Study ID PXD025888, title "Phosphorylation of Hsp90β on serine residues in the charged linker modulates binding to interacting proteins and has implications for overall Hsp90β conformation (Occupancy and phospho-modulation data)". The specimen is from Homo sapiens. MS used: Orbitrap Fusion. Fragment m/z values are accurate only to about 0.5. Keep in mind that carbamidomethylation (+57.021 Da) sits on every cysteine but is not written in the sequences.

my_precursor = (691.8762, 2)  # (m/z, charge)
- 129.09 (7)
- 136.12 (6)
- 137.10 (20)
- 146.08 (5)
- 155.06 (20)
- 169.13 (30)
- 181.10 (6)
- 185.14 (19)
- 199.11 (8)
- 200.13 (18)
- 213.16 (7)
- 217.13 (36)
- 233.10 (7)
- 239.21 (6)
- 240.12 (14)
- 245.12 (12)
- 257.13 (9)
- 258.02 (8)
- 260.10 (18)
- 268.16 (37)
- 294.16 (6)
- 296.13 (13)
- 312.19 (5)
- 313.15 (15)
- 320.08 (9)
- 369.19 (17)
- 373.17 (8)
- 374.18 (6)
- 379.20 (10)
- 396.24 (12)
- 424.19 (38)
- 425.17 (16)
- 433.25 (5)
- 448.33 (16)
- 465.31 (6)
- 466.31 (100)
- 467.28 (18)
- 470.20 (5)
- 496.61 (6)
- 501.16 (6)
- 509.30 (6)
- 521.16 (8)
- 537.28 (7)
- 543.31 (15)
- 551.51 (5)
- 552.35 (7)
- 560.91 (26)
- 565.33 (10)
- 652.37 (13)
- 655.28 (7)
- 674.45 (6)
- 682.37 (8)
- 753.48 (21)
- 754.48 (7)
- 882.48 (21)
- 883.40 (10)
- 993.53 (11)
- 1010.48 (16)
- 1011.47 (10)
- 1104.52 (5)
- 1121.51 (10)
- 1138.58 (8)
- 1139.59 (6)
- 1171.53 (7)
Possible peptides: {"IMQQETSVPTLK(+8)": "very strong"}
Modifications: a heavy SILAC label on K12 | Molecular formula: C53[13C]6H103N13[15N]2O20S | Calculated mass: 1381.7367 Da | Precursor mass error: +0.9 ppm | Explained intensity: 54% | Cleavages seen: 10 of 11 | Protein: FMR1-interacting protein NUFIP2 (NUFIP2, Q7Z417) | Order not fixed by the main ion series: I1-M2
Peak assignments: y1+ at 155.06 | y2+ at 268.16 | y3+ at 369.19 | y4+ at 466.31 | y5+ at 565.33 | y6+ at 652.37 | y7+ at 753.48 | y8+ at 882.48 | y9+ at 1010.48 | y10+ at 1138.58 | b2+ at 245.12 | b3+ at 373.17 | b4+ at 501.16 | y1-H2O+ at 137.10 | y4-H2O+ at 448.33 | y9-NH3+ at 993.53 | y10-NH3+ at 1121.51 | y10-H2O++ at 560.91 | a2+ at 217.13 | y4+ 13C at 467.28 | y7+ 13C at 754.48 | y8+ 13C at 883.40 | y9+ 13C at 1011.47 | y10+ 13C at 1139.59